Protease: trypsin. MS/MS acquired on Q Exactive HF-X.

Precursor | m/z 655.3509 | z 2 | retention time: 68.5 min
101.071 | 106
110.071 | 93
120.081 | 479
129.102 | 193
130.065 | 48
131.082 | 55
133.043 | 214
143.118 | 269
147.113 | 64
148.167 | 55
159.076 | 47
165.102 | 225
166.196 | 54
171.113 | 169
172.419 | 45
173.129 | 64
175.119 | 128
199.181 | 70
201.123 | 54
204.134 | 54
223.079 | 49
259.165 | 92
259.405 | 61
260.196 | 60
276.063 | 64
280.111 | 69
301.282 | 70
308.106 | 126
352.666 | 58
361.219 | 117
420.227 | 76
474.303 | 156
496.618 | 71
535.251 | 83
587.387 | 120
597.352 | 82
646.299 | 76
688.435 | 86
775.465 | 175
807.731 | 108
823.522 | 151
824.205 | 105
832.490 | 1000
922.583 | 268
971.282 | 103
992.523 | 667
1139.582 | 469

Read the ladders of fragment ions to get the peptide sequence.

Precursor at m/z 655.3509 and 2+, hence neutral mass 1308.687 Da.

y ladder from the C-terminus, baseline water + proton = 19.018:
y1 175.119: +156.101 = R
y3 361.219: +186.100 = perhaps S + V (order unknown)
y4 474.303: +113.084 = L/I
y5 587.387: +113.084 = L/I
y6 688.435: +101.048 = T
y7 775.465: +87.030 = S
y8 832.490: +57.025 = G
y9 992.523: +160.033 = C(+57.02)
y10 1139.582: +147.059 = F
The whole peptide (MH+) lies 170.11 above the last y ion, matching perhaps A + V, or G + L/I (order unknown)

That gives <170.11>FC(+57.02)GSTLL<186.100>R; these steps do not settle the rest. Any L could be I.

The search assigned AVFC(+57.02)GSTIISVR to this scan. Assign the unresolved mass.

170.11 = AV (calculated 170.106)
186.100 = SV (calculated 186.100)
The whole peptide comes to 1308.686 Da, against 1308.687 measured.

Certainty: 99%
Ion assignments: 120.081 (Imm-F); 133.043 (Imm-C(cam)); 143.118 (a2); 171.113 (b2); 173.129 (internal IS-28); 175.119 (y1); 201.123 (internal IS); 280.111 (internal FC(+57.02)-28); 308.106 (internal FC(+57.02)); 361.219 (y3); 474.303 (y4); 587.387 (y5); 688.435 (y6); 775.465 (y7); 832.490 (y8); 992.523 (y9); 1139.582 (y10)